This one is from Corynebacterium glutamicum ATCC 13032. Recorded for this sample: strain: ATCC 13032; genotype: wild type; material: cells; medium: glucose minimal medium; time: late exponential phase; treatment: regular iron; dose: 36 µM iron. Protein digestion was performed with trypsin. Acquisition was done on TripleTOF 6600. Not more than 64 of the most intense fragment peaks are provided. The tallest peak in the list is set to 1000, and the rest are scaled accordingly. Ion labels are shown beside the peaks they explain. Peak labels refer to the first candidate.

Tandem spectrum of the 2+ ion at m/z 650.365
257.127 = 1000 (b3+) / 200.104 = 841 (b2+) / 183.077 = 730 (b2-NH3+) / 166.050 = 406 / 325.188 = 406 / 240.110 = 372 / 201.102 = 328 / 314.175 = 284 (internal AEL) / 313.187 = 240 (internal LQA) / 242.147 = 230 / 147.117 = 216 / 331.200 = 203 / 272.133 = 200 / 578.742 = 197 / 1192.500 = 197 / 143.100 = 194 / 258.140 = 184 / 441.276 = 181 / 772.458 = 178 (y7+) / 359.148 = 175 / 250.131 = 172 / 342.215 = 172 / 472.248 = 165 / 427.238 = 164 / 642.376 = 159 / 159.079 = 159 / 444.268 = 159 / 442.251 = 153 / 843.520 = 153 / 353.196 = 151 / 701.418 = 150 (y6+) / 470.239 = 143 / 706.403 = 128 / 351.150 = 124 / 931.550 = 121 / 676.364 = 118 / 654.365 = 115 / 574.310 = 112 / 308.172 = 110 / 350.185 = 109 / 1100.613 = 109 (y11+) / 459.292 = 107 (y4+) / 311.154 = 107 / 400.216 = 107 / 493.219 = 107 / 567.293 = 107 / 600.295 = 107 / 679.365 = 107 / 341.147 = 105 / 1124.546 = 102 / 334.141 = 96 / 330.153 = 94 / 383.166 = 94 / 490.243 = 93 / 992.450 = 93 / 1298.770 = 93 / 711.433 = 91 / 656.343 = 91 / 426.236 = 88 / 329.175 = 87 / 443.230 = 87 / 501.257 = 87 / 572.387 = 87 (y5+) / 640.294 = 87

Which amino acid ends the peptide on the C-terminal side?
Lysine (K).

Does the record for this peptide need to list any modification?
No, none to report.

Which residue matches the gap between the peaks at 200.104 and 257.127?
Here the gap is 57.023, a match for glycine (G) with its residue mass of 57.021.

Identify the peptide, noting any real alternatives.
AQGISAAELQALK
Certainty: 0.99

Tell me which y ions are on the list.
y4, y5, y6, y7 and y11.